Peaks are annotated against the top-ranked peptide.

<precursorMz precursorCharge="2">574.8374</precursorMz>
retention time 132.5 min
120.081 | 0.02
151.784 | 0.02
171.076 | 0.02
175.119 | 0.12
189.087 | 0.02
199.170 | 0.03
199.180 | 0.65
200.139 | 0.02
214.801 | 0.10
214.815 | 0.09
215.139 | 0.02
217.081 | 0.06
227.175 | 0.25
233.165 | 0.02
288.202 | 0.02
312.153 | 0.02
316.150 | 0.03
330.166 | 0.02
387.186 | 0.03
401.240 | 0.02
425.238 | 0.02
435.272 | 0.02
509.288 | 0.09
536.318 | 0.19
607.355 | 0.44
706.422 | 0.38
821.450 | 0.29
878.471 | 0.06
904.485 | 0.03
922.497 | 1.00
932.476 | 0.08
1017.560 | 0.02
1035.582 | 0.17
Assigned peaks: [(175.12, "y1"), (288.20, "y2"), (435.27, "y3"), (536.32, "y4"), (607.36, "y5"), (706.42, "y6"), (821.45, "y7"), (922.50, "y8"), (1035.58, "y9"), (227.18, "b2"), (904.49, "y8-H2O"), (509.29, "y9-H2O²⁺"), (425.24, "b4-H2O"), (199.18, "a2"), (189.09, "TD-CO internal"), (215.14, "LT internal"), (217.08, "TD internal"), (312.15, "LTD-H2O internal"), (316.15, "TDV internal"), (330.17, "LTD internal"), (387.19, "TDVA internal"), (120.08, "imm(F)")]
Top candidate: ILTDVATFLR
Probability: 0.99
Modified residues: none
Elemental formula: C53H89N13O15
Calculated mass: 1147.6601 Da
Precursor error: +0.1 ppm
Matched intensity: 89%
Cleavages seen: 9 of 9
Measured neutral mass: 1147.660 Da
Order taken from the database: none

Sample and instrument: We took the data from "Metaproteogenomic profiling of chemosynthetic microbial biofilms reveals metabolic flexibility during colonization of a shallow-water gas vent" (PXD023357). The sample: organism: microbial mat metagenome (Epsilon- and Gammaproteobacteria); material: filamentous microbial biofilm; setting: shallow-water marine gas vent, about 3 m depth; extract: total protein, Laemmli buffer and urea, in-gel trypsin digest; method: label-free nanoLC-MS/MS, C18, Q Exactive HF, data-dependent acquisition. Proteolysis: trypsin.